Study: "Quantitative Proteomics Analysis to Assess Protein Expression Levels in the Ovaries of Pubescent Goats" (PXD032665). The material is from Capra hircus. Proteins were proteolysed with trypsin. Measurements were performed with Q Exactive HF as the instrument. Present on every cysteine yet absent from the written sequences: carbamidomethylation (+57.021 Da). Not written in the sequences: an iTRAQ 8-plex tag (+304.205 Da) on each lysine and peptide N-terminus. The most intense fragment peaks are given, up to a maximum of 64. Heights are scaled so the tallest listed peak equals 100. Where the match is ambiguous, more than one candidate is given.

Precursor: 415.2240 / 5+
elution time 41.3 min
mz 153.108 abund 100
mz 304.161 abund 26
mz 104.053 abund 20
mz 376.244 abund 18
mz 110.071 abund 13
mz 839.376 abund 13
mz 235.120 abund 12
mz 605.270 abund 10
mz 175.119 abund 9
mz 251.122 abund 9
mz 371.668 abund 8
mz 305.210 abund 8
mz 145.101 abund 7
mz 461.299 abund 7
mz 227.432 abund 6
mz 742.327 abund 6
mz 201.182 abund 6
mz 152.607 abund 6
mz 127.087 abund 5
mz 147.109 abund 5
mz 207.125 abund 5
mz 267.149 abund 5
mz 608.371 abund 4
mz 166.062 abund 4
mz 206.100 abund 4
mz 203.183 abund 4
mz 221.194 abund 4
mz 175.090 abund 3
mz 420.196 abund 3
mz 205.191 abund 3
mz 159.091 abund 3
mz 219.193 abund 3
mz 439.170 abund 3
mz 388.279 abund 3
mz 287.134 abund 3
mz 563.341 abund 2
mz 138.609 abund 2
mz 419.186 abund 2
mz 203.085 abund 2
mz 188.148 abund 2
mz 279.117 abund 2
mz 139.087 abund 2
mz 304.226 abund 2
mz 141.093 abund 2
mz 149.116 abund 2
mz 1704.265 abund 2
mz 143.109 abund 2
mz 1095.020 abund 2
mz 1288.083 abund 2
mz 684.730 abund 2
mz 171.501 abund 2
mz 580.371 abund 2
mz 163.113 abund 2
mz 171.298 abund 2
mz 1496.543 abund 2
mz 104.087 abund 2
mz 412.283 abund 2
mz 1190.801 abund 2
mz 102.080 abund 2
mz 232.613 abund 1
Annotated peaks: [(175.119, "y1 +R"), (304.161, "y2 +E"), (419.186, "y3 +D"), (605.270, "y4 +W"), (742.327, "y5 +H"), (371.668, "y5++"), (839.376, "y6 +P"), (420.196, "y6++"), (376.244, "b1 +A"), (287.134, "y2-NH3"), (608.371, "b5-H2O++"), (439.170, "int HWD"), (104.053, "immonium M"), (110.071, "immonium H"), (159.091, "immonium W")]
Candidate: AMFFKPHWDER
Confidence: 0.99
Modified residues: only the fixed ones
Monoisotopic mass: 2071.0923 Da
Mass error: -4.2 ppm
Matched intensity: 36%
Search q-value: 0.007
Measured neutral mass: 2071.084 Da
Specificity: one end was not made by the enzyme
Order taken from the database: M2-K5